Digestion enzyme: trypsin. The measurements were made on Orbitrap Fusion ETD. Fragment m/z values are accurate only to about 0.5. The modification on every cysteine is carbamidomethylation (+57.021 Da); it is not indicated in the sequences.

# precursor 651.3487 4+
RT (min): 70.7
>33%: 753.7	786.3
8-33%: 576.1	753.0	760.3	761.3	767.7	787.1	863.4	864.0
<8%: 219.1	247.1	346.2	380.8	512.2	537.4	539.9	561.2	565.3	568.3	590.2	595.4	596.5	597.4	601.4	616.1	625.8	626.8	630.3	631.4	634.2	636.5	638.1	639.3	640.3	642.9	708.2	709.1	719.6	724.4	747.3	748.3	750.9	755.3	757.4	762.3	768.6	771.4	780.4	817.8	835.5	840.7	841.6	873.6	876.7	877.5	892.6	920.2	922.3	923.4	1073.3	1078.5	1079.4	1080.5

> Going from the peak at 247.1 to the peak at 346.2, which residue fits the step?
Observed difference: 99.1. Matching residue: valine (V). Residue mass: 99.1.

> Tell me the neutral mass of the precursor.
2601.366 Da, i.e. (m/z − 1.00728) × 4.

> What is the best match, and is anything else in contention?
* VFVPTGYSAFPSEILHAPEKWVK (confident, 99%)

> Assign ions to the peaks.
219.1 [a2] | 247.1 [b2] | 346.2 [b3] | 601.4 [b6] | 753.0 [y20+++] | 767.7 [y13++] | 786.3 [y6] | 873.6 [b16++] | 922.3 [b9] | 923.4 [b9 iso1]